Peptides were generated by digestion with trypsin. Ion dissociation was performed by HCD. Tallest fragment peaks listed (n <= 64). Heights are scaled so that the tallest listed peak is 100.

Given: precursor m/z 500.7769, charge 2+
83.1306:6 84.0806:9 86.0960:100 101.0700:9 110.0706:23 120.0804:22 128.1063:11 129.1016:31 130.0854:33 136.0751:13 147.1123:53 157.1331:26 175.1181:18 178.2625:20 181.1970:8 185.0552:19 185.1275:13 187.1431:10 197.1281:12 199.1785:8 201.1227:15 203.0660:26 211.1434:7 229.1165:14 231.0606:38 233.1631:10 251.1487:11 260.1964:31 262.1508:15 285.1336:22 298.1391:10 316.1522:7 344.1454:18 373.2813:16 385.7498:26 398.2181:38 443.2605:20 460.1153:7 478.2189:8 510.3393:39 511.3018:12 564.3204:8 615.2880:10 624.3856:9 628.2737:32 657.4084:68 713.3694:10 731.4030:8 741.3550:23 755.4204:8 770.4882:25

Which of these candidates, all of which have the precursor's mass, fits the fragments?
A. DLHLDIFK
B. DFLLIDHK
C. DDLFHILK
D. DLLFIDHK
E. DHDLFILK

DDLFHILK, option C. Looking at matched b and y ions, we get 3 for A, 2 for B, 12 for C, 3 for D and 6 for E.

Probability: 99%
Assigned peaks: 84.0806 = K-NH3 immonium, 86.0960 = L/I immonium, 110.0706 = H immonium, 120.0804 = F immonium, 129.1016 = y1-H2O, 130.0854 = y1-NH3, 147.1123 = y1, 201.1227 = internal DL-CO, 203.0660 = a2, 229.1165 = internal DL, 231.0606 = b2, 251.1487 = internal HI, 260.1964 = y2, 285.1336 = internal FH, 316.1522 = a3, 344.1454 = b3, 373.2813 = y3, 385.7498 = y6²⁺, 398.2181 = internal LFH, 443.2605 = y7²⁺, 510.3393 = y4, 511.3018 = internal LFHI, 628.2737 = b5, 657.4084 = y5, 741.3550 = b6, 770.4882 = y6